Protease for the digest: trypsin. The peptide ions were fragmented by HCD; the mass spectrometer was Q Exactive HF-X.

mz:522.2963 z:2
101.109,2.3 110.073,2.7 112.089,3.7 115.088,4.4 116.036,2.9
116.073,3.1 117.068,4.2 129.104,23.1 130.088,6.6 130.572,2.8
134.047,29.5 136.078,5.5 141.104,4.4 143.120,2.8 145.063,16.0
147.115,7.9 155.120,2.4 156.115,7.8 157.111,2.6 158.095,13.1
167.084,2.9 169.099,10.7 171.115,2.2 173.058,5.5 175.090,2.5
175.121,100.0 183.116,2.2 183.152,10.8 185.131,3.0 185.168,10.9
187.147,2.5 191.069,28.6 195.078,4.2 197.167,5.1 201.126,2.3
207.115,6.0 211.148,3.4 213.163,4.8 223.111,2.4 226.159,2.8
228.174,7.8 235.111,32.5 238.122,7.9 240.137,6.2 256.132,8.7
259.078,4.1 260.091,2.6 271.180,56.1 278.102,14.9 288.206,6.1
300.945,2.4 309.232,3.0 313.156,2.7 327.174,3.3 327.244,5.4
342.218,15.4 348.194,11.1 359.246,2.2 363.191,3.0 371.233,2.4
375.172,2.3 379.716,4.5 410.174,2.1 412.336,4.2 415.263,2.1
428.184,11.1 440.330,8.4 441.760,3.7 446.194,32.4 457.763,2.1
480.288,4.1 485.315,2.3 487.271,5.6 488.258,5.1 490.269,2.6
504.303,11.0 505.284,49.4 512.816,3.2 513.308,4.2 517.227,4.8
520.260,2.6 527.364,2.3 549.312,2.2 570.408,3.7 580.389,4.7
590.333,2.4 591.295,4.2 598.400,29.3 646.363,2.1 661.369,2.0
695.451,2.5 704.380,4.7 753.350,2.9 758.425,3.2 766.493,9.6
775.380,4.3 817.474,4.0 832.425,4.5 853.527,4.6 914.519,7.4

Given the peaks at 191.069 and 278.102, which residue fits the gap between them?
Subtraction gives 87.033, which matches the residue mass of serine (S) (87.032).

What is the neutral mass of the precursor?
Applying (m/z − 1.00728) × 2 yields 1042.578 Da.

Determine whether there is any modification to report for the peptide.
The answer is no.

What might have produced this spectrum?
KVVISAPASGD
Chance of being right: 0.99

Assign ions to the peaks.
y1 +D (134.047), y2 +G (191.069), y3 +S (278.102), y5 +PA (446.194), y6 +A (517.227), b2 +KV (228.174), b3 +V (327.244), b4 +I (440.330), b5 +S (527.364), b6 +A (598.400), b7 +P (695.451), b8 +A (766.493), b9 +S (853.527), y1-H2O (116.036), y2-H2O (173.058), y3-H2O (260.091), y5-H2O (428.184), b2-NH3 (211.148), b3-H2O (309.232), b6-H2O (580.389), a1 (101.109), a4 (412.336), a6 (570.408), internal SAP-H2O (238.122), internal APA (240.137), internal SAP (256.132), internal PASG (313.156), internal VISA (371.233)

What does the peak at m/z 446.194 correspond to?
m/z 446.194 is y5: the last 5 residues (PASGD), charge 1+.